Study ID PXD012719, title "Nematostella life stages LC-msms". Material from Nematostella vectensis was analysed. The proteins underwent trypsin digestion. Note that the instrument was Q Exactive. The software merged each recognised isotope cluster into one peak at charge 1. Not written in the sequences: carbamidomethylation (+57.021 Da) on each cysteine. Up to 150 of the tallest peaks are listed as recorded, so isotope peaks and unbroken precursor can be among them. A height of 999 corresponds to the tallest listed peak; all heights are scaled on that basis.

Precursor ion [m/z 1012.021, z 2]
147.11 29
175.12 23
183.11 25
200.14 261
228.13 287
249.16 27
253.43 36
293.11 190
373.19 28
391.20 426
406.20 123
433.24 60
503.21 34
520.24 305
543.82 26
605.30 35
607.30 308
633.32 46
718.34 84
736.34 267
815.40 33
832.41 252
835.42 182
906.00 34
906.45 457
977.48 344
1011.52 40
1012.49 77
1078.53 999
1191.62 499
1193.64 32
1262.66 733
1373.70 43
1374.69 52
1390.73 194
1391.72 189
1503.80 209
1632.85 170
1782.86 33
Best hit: NLYELQAITAAVESSGQTK
Confidence: very high
Molecular formula: C87H143N23O32
Theoretical neutral mass: 2022.0269 Da
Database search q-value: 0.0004
Source protein: Major vault protein (NEMVEDRAFT_v1g238247, A7RH80)
Protein positions: 773-791
Observed mass: 2022.027 Da
Annotated peaks: y11 at 1078.53 | y13 at 1262.66 | y12 at 1191.62 | y9 at 906.45 | b3 at 391.20 | y10 at 977.48 | y6 at 607.30 | b4 at 520.24 | b2 at 228.13 | y7 at 736.34 | a2 at 200.14 | b7 at 832.41 | y15 at 1503.80 | internal YE at 293.11 | y8 at 835.42 | y16 at 1632.85 | internal LYE at 406.20 | y7-H2O at 718.34 | y4 at 433.24 | b5 at 633.32 | y14-NH3 at 1373.70 | b4-NH3 at 503.21 | b7-NH3 at 815.40 | y1 at 147.11 | b3-H2O at 373.19